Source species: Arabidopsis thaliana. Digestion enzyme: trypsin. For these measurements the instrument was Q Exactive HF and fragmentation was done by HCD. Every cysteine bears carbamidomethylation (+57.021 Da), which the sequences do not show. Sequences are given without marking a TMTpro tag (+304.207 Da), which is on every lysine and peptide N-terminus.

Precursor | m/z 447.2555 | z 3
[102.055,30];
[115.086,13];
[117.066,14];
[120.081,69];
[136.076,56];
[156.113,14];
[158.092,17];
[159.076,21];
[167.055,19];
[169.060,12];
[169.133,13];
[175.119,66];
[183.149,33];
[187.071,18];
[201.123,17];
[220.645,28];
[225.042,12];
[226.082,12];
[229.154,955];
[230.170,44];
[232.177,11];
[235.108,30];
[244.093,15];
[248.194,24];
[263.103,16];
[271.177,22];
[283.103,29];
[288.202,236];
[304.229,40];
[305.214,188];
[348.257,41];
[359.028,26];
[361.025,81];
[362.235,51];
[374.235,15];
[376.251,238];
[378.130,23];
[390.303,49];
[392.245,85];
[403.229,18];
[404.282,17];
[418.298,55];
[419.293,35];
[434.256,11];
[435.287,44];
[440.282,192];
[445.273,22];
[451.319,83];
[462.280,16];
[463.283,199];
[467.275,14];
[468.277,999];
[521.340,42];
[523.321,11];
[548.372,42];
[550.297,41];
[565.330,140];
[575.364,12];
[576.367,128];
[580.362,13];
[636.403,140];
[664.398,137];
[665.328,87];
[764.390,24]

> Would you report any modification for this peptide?
No, there is none to report.

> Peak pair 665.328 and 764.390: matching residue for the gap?
The distance between the peaks is 99.062, which fits the residue mass of valine (V), 99.068.

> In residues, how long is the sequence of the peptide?
9 amino acid residues.

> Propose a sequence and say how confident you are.
SALVDFDLR
How sure: high

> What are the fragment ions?
m/z 175.119: y1+
m/z 288.202: y2+
m/z 403.229: y3+
m/z 550.297: y4+
m/z 665.328: y5+
m/z 764.390: y6+
m/z 392.245: b1+
m/z 463.283: b2+
m/z 576.367: b3+
m/z 158.092: y1-NH3+
m/z 271.177: y2-NH3+
m/z 445.273: b2-H2O+
m/z 435.287: a2+
m/z 548.372: a3+
m/z 378.130: internal DFD
m/z 120.081: imm F
m/z 305.214: whole tag

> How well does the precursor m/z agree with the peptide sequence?
Since the calculated m/z is 447.2562, the error works out to -1.6 ppm.

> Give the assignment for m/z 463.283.
That peak, m/z 463.283, is b2+: the first 2 residues (SA), charge 1+.

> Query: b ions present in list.
b1, b2 and b3.